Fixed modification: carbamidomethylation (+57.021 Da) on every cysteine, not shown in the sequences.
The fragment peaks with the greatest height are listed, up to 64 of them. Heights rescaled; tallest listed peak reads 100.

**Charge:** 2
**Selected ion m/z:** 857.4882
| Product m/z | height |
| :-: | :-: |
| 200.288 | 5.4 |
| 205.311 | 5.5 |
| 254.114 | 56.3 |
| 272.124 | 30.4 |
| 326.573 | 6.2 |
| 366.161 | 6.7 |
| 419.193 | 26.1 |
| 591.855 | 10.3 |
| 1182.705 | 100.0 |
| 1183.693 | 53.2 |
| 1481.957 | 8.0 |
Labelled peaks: 254.114 is b(2)-H2O, 272.124 is b(2), 419.193 is b(3), 591.855 is y(11)++, 1182.705 is y(11)
Peptide call: [Acetyl]-TQFLPPNLLALFAAR - 60%; other - 40%

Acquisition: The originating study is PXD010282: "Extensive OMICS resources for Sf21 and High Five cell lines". The study's record names Spodoptera frugiperda and Trichoplusia ni. Conditions of this sample: strain: High Five; material: cells; extract: tryptic peptides, high pH reversed-phase prefractionated; method: MaxQuant Andromeda peak list, HCD FTMS. The proteins underwent trypsin digestion. Fragments with a clear isotope pattern were recalculated as singly charged ions.